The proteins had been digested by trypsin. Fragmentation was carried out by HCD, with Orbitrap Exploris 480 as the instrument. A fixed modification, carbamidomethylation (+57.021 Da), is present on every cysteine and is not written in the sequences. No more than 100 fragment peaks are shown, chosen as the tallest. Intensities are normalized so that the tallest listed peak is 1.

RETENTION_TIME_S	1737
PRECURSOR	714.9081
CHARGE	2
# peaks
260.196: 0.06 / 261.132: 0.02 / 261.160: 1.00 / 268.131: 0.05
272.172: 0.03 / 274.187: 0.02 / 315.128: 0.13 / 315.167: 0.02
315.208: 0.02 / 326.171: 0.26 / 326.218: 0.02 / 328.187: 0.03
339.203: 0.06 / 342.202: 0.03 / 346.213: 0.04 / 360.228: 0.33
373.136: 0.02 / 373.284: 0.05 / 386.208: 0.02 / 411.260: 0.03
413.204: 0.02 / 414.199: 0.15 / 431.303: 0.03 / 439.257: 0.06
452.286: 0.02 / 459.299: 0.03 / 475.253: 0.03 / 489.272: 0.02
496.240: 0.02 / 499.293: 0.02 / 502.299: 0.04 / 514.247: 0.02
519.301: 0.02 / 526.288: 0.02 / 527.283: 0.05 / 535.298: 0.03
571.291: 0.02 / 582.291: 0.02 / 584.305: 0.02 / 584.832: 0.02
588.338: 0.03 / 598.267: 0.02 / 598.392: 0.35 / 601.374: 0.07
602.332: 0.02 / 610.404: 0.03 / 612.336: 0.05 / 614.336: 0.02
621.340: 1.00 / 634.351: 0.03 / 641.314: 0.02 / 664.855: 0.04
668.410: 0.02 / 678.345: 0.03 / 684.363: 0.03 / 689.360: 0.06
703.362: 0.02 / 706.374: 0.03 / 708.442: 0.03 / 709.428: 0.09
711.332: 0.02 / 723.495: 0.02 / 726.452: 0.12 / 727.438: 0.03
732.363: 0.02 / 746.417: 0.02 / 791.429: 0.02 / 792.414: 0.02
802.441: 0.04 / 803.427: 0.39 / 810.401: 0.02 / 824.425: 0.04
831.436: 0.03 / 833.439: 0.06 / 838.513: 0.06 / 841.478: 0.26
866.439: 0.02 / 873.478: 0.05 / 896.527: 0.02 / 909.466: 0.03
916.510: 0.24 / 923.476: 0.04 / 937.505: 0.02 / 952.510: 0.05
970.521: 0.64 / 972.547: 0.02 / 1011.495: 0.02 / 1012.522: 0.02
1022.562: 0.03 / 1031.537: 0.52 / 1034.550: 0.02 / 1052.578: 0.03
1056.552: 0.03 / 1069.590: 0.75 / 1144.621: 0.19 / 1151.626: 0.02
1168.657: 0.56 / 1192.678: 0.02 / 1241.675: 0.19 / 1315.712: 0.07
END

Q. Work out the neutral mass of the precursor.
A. (m/z − 1.00728) × 2 = 1427.802 Da.

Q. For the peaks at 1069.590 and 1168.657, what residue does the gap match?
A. Delta = 99.067; match: valine (V) (residue mass 99.068).

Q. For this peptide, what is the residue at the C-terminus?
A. Lysine [K].

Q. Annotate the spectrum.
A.
b2 261.16
y9 1069.59
y8 970.52
y10 1168.66
y5 598.39
b3 360.23
y7 841.48
y6 726.45
y6-NH3 709.43
int PQL 339.20
y2 260.20
y8-H2O 952.51
y3 373.28
int FVV 346.21
y9++ 535.30
int VVE 328.19
int FVVE 475.25
b4 459.30
a4 431.30
b5 588.34
int PQLL 452.29
y10++ 584.83
y9-H2O++ 526.29
b6 703.36
int EDQ 373.14

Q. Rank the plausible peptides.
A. IFVVEDQPQLLK
ID confidence: 99%
Alternative assignments: none found
Probable second peptide in the scan: TSPLDLSDVEVVR [z=2] - y2 274.19, y4 502.30, b5 514.25, y7 803.43, y8 916.51, y9 1031.54, y10 1144.62, y11 1241.68